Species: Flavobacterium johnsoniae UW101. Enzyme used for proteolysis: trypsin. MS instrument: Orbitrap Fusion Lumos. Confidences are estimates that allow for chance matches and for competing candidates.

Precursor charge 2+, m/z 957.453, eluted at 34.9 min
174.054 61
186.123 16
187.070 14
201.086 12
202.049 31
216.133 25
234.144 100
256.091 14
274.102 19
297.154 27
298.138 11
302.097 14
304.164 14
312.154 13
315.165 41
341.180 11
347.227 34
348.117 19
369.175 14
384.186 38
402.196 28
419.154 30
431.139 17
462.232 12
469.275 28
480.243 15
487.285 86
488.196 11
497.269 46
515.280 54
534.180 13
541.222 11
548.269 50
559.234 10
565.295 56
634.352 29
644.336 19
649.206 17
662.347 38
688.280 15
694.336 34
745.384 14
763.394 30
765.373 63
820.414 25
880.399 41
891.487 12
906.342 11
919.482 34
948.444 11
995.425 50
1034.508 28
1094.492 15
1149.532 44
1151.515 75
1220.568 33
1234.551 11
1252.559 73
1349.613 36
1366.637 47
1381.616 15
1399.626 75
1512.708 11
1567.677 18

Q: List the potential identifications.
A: KGESIFTGVDDAEW[Dioxidation]LSK
Reliability: fairly high

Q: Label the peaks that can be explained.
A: 234.144 -> y2, 487.285 -> a5, 1399.626 -> y12, 1151.515 -> y10, 1252.559 -> y11, 765.373 -> y6, 565.295 -> y4, 515.280 -> b5, 548.269 -> y4-NH3, 995.425 -> y8, 497.269 -> b5-H2O, 1149.532 -> b11, 315.165 -> b3, 880.399 -> y7, 662.347 -> b6, 384.186 -> b4-H2O, 1349.613 -> b13, 347.227 -> y3, 694.336 -> y5, 919.482 -> b9, 1220.568 -> b12, 419.154 -> int AEW[Dioxidation], 763.394 -> b7, 634.352 -> a6, 402.196 -> b4, 1034.508 -> b10, 297.154 -> b3-H2O, 820.414 -> b8, 216.133 -> y2-H2O, 274.102 -> int GES, 644.336 -> b6-H2O, 348.117 -> int EW[Dioxidation], 1567.677 -> b14, 431.139 -> int DDAE, 186.123 -> b2, 1381.616 -> y12-H2O, 1094.492 -> y9, 745.384 -> b7-H2O, 256.091 -> int GES-H2O, 302.097 -> int DDA, 187.070 -> int GE, 534.180 -> int DAEW[Dioxidation], 891.487 -> a9, 201.086 -> int AE, 1512.708 -> y13, 1234.551 -> y11-H2O, 298.138 -> b3-NH3, 948.444 -> parent-H2O^2

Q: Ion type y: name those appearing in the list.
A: y2, y3, y4, y5, y6, y7, y8, y9, y10, y11, y12 and y13.